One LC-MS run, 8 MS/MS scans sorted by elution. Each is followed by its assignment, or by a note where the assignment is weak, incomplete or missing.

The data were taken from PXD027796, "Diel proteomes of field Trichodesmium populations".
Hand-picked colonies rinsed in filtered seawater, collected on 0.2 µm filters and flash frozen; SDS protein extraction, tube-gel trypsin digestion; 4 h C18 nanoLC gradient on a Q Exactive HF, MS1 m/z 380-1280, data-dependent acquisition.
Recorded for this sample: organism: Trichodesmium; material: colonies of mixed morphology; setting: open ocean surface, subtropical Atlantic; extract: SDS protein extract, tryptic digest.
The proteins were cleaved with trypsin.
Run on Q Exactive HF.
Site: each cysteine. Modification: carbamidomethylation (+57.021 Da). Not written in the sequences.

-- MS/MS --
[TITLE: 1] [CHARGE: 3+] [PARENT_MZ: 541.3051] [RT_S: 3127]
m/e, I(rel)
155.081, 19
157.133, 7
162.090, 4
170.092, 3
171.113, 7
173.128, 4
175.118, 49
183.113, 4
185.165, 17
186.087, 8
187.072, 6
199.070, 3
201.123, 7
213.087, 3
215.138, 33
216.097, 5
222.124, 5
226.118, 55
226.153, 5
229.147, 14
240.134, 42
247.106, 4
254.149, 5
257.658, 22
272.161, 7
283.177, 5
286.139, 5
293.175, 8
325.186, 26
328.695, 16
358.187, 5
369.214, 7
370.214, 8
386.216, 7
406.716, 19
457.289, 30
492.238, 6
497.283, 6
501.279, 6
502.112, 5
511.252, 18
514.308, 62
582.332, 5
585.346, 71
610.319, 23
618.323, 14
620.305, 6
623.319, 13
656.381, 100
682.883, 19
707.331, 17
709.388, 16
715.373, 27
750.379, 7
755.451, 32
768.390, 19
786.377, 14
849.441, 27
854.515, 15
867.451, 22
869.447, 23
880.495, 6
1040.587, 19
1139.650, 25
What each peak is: none made
Putative peptide: none found

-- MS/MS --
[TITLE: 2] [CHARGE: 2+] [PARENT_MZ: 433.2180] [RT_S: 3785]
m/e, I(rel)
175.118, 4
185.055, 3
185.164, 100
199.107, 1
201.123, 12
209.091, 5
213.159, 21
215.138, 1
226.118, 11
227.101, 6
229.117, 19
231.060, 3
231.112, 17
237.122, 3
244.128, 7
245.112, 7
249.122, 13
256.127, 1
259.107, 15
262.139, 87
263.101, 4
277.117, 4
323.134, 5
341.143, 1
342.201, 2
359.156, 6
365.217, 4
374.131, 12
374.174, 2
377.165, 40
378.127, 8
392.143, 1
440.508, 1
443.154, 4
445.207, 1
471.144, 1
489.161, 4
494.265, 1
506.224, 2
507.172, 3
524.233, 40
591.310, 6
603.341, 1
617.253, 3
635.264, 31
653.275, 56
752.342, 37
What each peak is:
ion	m/z
a(2)	185.164
VE-CO internal	201.123
b(2)	213.159
VE internal	229.117
DD internal	231.060
y(2)-H2O	244.128
y(2)-NH3	245.112
EF-CO internal	249.122
EF-H2O internal	259.107
y(2)	262.139
FD internal	263.101
EF internal	277.117
b(3)	342.201
y(3)-H2O	359.156
EFD-H2O internal	374.131
y(3)	377.165
FDD internal	378.127
EFD internal	392.143
y(4)-H2O	506.224
EFDD internal	507.172
y(4)	524.233
y(5)-H2O	635.264
y(5)	653.275
y(6)	752.342
Putative peptide: IVEFDDK
Chance of being right: 99%
Other candidates: none found

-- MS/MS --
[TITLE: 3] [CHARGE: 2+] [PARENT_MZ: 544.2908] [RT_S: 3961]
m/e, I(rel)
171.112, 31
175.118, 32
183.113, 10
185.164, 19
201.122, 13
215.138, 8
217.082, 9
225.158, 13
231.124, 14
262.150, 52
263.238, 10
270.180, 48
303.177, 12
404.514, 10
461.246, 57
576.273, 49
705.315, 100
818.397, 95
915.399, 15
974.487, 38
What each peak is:
ion	m/z
b(2)	171.112
b(3)	270.180
y(2)	303.177
y(4)	461.246
y(5)	576.273
y(6)	705.315
y(7)	818.397
y(9)	974.487
Putative peptide: LGVIEDSANR(me)
Chance of being right: 70%
Other candidates: LGVIED(me)SANR [10%]; something else [20%]

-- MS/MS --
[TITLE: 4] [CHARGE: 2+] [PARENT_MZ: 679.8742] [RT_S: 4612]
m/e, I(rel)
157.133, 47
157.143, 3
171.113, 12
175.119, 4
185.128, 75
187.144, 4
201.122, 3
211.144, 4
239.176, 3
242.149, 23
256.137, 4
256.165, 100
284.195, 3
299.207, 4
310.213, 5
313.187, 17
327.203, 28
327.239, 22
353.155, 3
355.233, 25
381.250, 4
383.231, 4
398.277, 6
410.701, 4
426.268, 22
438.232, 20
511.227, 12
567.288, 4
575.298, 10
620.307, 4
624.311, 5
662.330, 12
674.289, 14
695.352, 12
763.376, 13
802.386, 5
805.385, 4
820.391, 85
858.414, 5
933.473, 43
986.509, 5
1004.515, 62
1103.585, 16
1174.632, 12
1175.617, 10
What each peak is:
ion	m/z
a(2)	157.133
AV internal	171.113
b(2)	185.128
AVA internal	242.149
b(3)	256.165
LAV internal	284.195
a(4)	327.239
SHGA internal	353.155
b(4)	355.233
a(5)	398.277
y(8)++	410.701
b(5)	426.268
y(4)	438.232
y(5)	575.298
y(6)	662.330
y(7)	763.376
y(8)-H2O	802.386
y(8)	820.391
y(9)	933.473
y(10)-H2O	986.509
y(10)	1004.515
y(11)	1103.585
y(12)	1174.632
Putative peptide: ALAVAIGTSHGAYK
Chance of being right: 99%
Other candidates: none found

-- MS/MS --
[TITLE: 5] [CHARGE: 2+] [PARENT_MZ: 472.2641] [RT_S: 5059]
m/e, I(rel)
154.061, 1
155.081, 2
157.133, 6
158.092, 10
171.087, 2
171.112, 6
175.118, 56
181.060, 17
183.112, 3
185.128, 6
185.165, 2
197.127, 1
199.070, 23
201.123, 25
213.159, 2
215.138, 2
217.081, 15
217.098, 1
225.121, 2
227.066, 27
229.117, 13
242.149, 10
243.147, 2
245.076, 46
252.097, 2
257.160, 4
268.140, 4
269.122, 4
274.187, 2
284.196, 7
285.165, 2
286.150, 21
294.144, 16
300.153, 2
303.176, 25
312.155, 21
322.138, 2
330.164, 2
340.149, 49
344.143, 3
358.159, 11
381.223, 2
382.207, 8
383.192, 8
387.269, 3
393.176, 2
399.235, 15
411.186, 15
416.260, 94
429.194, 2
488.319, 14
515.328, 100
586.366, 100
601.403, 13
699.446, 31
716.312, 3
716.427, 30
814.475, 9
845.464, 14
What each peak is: none made
Putative peptide: unassigned

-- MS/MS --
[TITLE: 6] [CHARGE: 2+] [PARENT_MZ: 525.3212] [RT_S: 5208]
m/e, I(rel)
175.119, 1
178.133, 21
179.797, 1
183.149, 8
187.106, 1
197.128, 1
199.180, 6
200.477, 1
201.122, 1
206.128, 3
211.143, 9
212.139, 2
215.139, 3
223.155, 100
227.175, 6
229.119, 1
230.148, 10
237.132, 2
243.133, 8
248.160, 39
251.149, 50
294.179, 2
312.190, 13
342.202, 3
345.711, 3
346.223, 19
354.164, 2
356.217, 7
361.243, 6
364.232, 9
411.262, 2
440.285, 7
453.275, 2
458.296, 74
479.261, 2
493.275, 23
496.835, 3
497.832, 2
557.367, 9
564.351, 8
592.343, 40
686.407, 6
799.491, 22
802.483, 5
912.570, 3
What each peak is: none made
Putative peptide: unknown

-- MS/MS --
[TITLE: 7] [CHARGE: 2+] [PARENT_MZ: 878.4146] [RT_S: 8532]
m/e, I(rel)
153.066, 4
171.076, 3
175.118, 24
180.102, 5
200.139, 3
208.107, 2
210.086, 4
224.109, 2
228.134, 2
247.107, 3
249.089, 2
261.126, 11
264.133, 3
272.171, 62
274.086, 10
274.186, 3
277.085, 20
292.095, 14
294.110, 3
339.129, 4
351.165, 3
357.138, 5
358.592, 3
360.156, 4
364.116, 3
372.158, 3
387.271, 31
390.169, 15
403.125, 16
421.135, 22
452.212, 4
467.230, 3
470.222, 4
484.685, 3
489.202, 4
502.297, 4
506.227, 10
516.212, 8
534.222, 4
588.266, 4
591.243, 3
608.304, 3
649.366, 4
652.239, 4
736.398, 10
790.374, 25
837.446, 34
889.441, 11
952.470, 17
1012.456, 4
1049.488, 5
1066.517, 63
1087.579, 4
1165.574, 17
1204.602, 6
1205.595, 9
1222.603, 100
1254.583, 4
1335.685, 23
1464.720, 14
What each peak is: none made
Putative peptide: not identified

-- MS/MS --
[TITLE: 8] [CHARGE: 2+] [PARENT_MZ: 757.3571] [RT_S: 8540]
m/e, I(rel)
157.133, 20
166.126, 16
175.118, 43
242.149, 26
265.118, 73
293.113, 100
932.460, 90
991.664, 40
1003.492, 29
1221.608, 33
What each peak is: none made
Putative peptide: not identified